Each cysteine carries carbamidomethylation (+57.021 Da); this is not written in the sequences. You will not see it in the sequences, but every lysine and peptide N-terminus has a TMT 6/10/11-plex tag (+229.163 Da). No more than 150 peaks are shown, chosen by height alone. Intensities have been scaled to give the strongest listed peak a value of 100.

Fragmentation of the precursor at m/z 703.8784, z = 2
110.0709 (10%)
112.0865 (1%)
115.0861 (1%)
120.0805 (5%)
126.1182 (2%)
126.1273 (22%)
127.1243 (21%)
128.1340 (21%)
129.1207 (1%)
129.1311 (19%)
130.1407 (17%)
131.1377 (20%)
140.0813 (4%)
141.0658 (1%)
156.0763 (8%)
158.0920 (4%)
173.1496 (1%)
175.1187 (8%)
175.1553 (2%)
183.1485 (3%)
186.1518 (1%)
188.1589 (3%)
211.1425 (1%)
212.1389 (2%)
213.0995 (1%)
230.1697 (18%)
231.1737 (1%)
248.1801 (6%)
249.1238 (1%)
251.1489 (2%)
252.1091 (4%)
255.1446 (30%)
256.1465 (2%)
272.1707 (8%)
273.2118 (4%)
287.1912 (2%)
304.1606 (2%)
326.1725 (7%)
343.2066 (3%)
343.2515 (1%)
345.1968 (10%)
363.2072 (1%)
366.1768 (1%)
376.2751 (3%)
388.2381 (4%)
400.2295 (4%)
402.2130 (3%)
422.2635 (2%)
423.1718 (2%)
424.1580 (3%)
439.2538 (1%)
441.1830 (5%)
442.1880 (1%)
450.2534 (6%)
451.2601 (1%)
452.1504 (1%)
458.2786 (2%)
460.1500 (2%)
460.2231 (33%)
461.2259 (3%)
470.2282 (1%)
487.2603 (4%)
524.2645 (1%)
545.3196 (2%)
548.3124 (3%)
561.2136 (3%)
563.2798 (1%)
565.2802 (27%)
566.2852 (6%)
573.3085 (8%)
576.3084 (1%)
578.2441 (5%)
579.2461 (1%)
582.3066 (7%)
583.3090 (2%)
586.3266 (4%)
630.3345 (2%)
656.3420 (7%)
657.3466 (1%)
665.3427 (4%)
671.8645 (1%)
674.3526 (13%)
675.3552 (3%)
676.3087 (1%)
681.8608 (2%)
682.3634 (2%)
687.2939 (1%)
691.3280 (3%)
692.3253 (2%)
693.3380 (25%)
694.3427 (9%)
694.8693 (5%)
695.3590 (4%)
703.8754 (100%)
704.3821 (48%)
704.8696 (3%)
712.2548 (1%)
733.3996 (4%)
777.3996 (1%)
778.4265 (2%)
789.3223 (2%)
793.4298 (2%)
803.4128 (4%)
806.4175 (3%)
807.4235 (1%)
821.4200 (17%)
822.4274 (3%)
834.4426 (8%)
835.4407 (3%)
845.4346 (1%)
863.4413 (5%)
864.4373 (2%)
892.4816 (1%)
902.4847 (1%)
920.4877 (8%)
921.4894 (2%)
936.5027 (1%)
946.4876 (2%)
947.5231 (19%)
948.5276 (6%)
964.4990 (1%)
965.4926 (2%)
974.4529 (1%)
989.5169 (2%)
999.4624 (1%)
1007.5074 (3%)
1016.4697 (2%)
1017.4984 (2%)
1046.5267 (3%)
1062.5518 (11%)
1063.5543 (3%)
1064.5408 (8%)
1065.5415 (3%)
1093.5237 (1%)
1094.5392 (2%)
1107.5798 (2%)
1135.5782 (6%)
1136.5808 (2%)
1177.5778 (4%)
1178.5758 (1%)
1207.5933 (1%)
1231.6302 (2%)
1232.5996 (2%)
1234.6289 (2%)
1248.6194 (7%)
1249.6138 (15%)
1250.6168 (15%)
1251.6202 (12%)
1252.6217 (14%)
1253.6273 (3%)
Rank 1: DDITFVSGAPR (very high)
Precursor error: +1.3 ppm
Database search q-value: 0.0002
From protein: Integrin alpha-6 (Itga6, Q61739)
Location: 272-282
Protein's organism: Mus musculus
Neutral mass: 1405.742 Da
Annotated peaks: 175.1187: y1 | 272.1707: y2 | 343.2066: y3 | 400.2295: y4 | 487.2603: y5 | 586.3266: y6 | 733.3996: y7 | 834.4426: y8 | 947.5231: y9 | 1062.5518: y10 | 345.1968: b1 | 460.2231: b2 | 573.3085: b3 | 674.3526: b4 | 821.4200: b5 | 920.4877: b6 | 1064.5408: b8 | 1135.5782: b9 | 158.0920: y1-17 | 255.1446: y2-17 | 470.2282: y5-17 | 656.3420: b4-18 | 803.4128: b5-18 | 902.4847: b6-18 | 989.5169: b7-18 | 1046.5267: b8-18 | 793.4298: a5 | 1107.5798: a9 | 694.8693: precursor-18^2 | 695.3590: precursor-17^2 | 703.8754: precursor^2 | 249.1238: internal TF | 112.0865: R-17 immonium | 120.0805: F immonium | 230.1697: tag ion | 126.1182: tag reporter | 126.1273: tag reporter | 127.1243: tag reporter | 128.1340: tag reporter | 129.1311: tag reporter | 130.1407: tag reporter | 131.1377: tag reporter | 231.1737: tag ion isotope | 256.1465: y2-17 isotope | 461.2259: b2 isotope | 657.3466: b4-18 isotope | 675.3552: b4 isotope | 704.3821: precursor^2 isotope | 822.4274: b5 isotope | 835.4407: y8 isotope | 921.4894: b6 isotope | 948.5276: y9 isotope | 1063.5543: y10 isotope | 1065.5415: b8 isotope | 1136.5808: b9 isotope

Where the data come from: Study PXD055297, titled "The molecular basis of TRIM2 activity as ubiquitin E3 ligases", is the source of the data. Species listed for the study: Homo sapiens and Mus musculus. The sample: method: TMT isobaric labelling, high pH reversed-phase fractionation, nanoLC-MS/MS DDA; fraction: fraction 7. Peptides were produced with trypsin as the protease. Fragmentation type: HCD.